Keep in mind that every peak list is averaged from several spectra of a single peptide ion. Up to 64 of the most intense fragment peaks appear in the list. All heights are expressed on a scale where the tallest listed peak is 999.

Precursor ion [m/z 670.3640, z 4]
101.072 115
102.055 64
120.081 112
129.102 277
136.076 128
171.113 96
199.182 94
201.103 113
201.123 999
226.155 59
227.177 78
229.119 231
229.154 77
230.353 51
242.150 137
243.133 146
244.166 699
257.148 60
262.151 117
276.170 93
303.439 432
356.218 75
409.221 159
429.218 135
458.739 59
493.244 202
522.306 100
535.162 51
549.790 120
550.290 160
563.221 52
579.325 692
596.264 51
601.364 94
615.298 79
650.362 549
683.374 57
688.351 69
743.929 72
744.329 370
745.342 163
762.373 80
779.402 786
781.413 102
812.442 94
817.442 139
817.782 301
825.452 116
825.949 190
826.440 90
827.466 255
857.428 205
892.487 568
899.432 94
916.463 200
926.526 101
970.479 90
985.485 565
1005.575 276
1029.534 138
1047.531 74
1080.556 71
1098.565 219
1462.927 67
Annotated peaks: 244.166 y2+; 601.364 y5+; 827.466 y7+; 926.526 y8+; 743.929 y13++; 825.452 y14++; 817.442 y21+++; 229.119 b2+; 916.463 b8+; 458.739 b8++; 1029.534 b9+; 650.362 b17+++; 812.442 b21+++; 129.102 y1-H2O+; 226.155 y2-H2O+; 899.432 b8-NH3+; 201.123 a2+; 101.072 Imm-Q; 102.055 Imm-E; 120.081 Imm-F; 136.076 Imm-Y; 817.782 y21+++ isotope; 825.949 y14++ isotope; 826.440 y14++ 2nd isotope
Peptide candidates:
* DIAQRFNALYGDIFKVPEPFIPK: strong
Calculated mass: 2677.4268 Da

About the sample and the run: Species of origin: Escherichia coli. Fragmentation: HCD.